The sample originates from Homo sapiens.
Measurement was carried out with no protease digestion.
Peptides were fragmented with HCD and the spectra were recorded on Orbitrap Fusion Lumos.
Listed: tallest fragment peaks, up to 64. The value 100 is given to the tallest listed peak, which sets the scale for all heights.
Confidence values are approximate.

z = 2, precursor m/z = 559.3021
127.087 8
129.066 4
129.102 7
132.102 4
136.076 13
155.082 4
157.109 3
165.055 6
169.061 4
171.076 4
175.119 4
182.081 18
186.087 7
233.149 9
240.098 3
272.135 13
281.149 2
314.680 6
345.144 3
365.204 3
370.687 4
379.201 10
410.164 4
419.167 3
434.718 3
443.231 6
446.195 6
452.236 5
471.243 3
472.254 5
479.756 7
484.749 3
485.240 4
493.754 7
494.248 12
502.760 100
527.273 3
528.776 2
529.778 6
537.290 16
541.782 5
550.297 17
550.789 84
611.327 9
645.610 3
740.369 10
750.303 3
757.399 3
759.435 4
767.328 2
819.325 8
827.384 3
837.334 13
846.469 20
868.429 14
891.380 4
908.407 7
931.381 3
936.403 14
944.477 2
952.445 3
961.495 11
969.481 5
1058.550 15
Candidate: RDSLREQTL
Confidence: 0.99
Molecular formula: C45H80N16O17; Calculated mass: 1116.5887 Da; Matched intensity: 42%; Cleavages seen: 8 of 8; Source protein: IQ motif and SEC7 domain-containing protein 1 (IQSEC1, Q6DN90); Location: 492-500; Measured neutral mass: 1116.590 Da; Order not fixed by the main ion series: none
Ions assigned: 132.102 -> y1; 233.149 -> y2; 272.135 -> b2; 314.680 -> b5^2+; 370.687 -> b6-NH3^2+; 379.201 -> b6^2+; 434.718 -> b7-NH3^2+; 443.231 -> b7^2+; 472.254 -> b4; 484.749 -> b8-H2O^2+; 485.240 -> b8-NH3^2+; 493.754 -> b8^2+; 550.297 -> precursor-H2O^2+; 550.789 -> precursor-NH3^2+; 611.327 -> b5-NH3; 740.369 -> b6-NH3; 757.399 -> b6; 759.435 -> y6; 846.469 -> y7; 868.429 -> b7-NH3; 944.477 -> y8-NH3; 961.495 -> y8; 969.481 -> b8-NH3